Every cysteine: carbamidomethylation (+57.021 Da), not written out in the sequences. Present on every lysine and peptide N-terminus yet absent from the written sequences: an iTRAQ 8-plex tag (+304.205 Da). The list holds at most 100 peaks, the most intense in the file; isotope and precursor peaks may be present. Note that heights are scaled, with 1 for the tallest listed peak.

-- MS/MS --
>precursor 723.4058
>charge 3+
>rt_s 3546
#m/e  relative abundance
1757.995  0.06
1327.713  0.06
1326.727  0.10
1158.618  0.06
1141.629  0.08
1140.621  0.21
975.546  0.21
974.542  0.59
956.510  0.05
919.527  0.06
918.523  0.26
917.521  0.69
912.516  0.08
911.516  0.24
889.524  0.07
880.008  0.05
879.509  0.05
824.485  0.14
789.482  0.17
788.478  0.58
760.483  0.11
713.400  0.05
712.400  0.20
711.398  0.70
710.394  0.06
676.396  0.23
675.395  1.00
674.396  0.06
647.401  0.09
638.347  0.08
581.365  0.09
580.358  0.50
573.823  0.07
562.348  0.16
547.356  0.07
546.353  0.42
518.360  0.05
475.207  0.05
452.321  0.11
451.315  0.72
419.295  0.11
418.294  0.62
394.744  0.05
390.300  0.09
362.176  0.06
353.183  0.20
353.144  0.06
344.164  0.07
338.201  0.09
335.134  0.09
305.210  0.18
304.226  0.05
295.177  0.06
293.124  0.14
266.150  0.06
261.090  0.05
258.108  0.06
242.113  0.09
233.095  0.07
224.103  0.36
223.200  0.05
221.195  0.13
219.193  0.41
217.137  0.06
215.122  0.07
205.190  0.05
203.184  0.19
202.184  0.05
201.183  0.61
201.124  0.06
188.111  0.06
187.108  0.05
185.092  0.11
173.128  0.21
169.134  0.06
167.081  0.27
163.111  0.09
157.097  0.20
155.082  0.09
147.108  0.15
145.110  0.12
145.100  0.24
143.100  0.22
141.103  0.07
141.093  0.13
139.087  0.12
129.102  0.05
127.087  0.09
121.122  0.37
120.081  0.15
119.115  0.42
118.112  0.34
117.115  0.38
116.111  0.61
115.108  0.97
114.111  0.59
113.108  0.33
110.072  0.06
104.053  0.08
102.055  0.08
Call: LQEIEGPSVSIMEK
Estimated probability: 99%
Modified residues: only the fixed ones | Calculated monoisotopic mass: 2167.2020 Da | Precursor error: -3.0 ppm | Intensity explained: 76%
Annotation: y(1) 451.315, y(2) 580.358, y(3) 711.398, y(4) 824.485, y(5) 911.516, b(1) 418.294, b(2) 546.353, b(3) 675.395, b(4) 788.478, b(5) 917.521, b(6) 974.542, b(8) 1158.618, y(2)-H2O 562.348, b(8)-H2O 1140.621, b(10)-H2O 1326.727, a(1) 390.300, a(2) 518.360, a(3) 647.401, a(4) 760.483, a(5) 889.524, GP-CO internal 127.087, GP internal 155.082, PS-CO internal 157.097, PS-H2O internal 167.081, SI-CO internal 173.128, PS internal 185.092, SV internal 187.108, SI internal 201.124, GPS-H2O internal 224.103, ME-CO internal 233.095, GPS internal 242.113, QE internal 258.108, ME internal 261.090, E immonium 102.055, M immonium 104.053, whole tag 305.210, tag reporter 113.108, tag reporter 114.111, tag reporter 115.108, tag reporter 116.111, tag reporter 117.115, tag reporter 118.112, tag reporter 119.115, tag reporter 121.122, b(1) iso1 419.295, y(1) iso1 452.321, b(2) iso1 547.356, y(2) iso1 581.365, b(3) iso1 676.396, y(3) iso1 712.400, y(3) iso2 713.400, b(4) iso1 789.482, y(5) iso1 912.516, b(5) iso1 918.523, b(5) iso2 919.527, b(6) iso1 975.546, b(8)-H2O iso1 1141.629

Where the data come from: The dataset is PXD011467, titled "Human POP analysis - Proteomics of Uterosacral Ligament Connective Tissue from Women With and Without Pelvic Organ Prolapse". Taxon: Homo sapiens. Experimental condition: material: uterosacral ligament connective tissue. The protease used was trypsin. The instrument used was Q Exactive.